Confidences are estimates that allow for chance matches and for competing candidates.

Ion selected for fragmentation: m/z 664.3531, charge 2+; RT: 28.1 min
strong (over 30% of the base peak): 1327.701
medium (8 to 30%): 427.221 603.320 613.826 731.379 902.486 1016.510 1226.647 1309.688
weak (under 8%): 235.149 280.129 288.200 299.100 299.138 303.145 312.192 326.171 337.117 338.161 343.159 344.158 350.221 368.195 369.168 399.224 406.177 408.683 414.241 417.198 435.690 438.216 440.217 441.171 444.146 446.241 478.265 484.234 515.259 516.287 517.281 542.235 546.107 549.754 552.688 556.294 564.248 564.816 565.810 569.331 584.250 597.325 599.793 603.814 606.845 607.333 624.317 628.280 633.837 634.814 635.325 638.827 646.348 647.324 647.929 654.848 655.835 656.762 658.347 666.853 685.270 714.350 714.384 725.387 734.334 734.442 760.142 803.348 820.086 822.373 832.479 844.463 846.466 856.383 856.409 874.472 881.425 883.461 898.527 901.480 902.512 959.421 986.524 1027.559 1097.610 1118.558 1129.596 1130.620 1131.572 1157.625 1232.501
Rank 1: TPIDGLQSNNIR 99%
Precursor mass error: +1.9 ppm
Cleavages seen: 9 of 11
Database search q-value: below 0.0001
Protein match: TonB-dependent receptor (CCNA_02895, A0A0H3CBQ7)
Protein positions: 377-388
Species: Caulobacter vibrioides
Observed mass: 1326.692 Da
Fragment annotation: 288.20 y2, 516.29 y4, 603.32 y5, 731.38 y6, 844.46 y7, 901.48 y8, 1016.51 y9, 1129.60 y10, 1226.65 y11, 613.83 y11(2+), 312.19 b3, 427.22 b4, 484.23 b5, 597.33 b6, 725.39 b7, 714.35 y6-NH3, 556.29 y10-H2O(2+), 399.22 a4, 569.33 a6, 655.84 p-NH3(2+), 1327.70 p, 326.17 int. PID

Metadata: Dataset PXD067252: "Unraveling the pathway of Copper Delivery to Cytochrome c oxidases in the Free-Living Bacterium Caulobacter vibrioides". Sample: Caulobacter vibrioides NA1000. Sample details: strain: NA1000; material: whole cells. Cleaved with trypsin. Instrument = timsTOF Pro.